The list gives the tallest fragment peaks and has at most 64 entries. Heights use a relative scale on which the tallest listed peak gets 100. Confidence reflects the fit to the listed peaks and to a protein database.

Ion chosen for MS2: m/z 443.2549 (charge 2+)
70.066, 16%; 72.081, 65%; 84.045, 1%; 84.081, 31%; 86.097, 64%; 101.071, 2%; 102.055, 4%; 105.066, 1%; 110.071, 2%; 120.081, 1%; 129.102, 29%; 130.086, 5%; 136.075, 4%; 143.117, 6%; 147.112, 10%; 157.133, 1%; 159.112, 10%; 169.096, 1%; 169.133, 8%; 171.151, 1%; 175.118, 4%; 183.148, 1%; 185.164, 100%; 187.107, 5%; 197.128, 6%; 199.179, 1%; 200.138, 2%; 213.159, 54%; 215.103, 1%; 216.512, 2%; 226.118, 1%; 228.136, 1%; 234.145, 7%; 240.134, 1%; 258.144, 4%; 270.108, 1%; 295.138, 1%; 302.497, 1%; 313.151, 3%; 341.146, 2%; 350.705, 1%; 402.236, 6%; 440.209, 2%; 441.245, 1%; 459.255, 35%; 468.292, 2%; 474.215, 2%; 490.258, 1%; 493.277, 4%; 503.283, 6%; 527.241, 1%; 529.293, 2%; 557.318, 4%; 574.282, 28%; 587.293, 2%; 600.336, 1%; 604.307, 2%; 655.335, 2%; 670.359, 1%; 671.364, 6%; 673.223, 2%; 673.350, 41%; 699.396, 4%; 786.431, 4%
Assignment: VLVDGPASK
Match probability: 99%
Modifications: none; Mass error: -1.7 ppm; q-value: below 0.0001; Source protein: Large ribosomal subunit protein eL14 (A0A7M7QFP8); Protein positions: 36-44; Observed mass: 884.495 Da; Residues whose order the peaks leave open: P6-A7
Ions assigned:
- 185.16: a2
- 72.08: immonium V
- 86.10: immonium L/I
- 213.16: b2
- 673.35: y7
- 459.26: y5
- 84.08: immonium K-NH3
- 129.10: y1-H2O
- 574.28: y6
- 70.07: immonium P
- 147.11: y1
- 234.15: y2
- 402.24: y4
- 130.09: y1-NH3
- 187.11: int(VD-CO)
- 786.43: y8
- 313.15: int(GPAS)
- 341.15: int(DGPA)
- 655.34: y7-H2O
- 441.25: y5-H2O
- 270.11: int(DGP)
- 226.12: int(GPA)
- 215.10: int(VD)
- 169.10: int(PA)

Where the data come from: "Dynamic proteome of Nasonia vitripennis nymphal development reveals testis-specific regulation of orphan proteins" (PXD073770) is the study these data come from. The origin of the sample is Nasonia vitripennis. The digesting enzyme was trypsin. The peptides were measured on Q Exactive HF.